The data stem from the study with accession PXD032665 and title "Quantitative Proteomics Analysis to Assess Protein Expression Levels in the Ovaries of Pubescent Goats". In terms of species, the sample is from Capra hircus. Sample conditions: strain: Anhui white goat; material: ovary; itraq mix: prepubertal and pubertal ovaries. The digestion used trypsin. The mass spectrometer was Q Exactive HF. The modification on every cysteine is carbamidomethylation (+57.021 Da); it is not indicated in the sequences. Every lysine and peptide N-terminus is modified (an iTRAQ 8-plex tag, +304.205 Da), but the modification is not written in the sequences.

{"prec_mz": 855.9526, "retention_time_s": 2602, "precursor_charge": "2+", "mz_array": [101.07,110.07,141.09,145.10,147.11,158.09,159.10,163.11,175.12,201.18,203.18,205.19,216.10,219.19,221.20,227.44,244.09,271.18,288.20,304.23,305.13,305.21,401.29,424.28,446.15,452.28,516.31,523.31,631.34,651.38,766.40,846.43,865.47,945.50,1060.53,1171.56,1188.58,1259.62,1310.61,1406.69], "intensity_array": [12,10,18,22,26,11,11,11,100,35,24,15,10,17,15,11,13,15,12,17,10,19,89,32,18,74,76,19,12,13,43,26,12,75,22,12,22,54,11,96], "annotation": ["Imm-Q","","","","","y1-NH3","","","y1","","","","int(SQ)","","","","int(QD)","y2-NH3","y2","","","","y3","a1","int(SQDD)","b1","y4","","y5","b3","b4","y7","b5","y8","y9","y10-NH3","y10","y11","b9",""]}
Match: FAQDVSQDDLIR
Confidence in the match: 99%
PTMs: only the fixed ones
Chemical formula: C67[13C]7H119N20[15N]O25
Intensity explained: 67%
Cleavages seen: 10 of 11
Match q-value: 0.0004
Stretches of unproven order: S6-Q7